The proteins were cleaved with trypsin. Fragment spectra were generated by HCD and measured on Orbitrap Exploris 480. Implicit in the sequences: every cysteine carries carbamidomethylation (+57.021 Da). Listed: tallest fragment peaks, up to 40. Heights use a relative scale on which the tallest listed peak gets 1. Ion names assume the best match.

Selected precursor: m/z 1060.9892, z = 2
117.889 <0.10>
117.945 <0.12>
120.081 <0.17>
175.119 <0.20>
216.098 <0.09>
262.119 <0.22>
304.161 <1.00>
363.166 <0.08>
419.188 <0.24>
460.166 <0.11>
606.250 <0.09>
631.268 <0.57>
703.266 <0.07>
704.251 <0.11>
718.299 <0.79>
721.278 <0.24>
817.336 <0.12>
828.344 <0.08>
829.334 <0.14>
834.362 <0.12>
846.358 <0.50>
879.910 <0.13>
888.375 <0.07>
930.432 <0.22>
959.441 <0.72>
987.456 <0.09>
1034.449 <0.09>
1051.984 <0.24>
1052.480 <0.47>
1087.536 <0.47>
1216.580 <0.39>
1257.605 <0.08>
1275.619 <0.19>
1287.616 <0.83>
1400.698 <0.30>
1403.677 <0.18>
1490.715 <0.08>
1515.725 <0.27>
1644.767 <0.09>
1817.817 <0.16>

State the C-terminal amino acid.
R, arginine.

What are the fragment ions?
120.081,Imm-F
175.119,y(1)
216.098,int(NT)
262.119,b(2)
304.161,y(2)
363.166,b(3)
419.188,y(3)
460.166,int(TNED)
606.250,b(5)
631.268,y(5)
703.266,b(6)-H2O
704.251,b(6)-NH3
718.299,y(6)
721.278,b(6)
817.336,b(7)-NH3
828.344,y(7)-H2O
829.334,y(7)-NH3
834.362,b(7)
846.358,y(7)
879.910,y(15)++
888.375,b(8)-NH3
930.432,y(16)++
959.441,y(8)
987.456,y(17)++
1034.449,b(9)
1051.984,parent-H2O++
1052.480,parent-NH3++
1087.536,y(9)
1216.580,y(10)
1257.605,b(11)-H2O
1275.619,b(11)
1287.616,y(11)
1400.698,y(12)
1403.677,b(12)
1490.715,b(13)
1515.725,y(13)
1644.767,y(14)
1817.817,b(16)

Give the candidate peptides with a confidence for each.
FNTNEDIAEKLQSPDDER (near certain, 99%)

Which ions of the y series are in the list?
y1, y2, y3, y5, y6, y7, y8, y9, y10, y11, y12, y13, y14, y15, y16 and y17.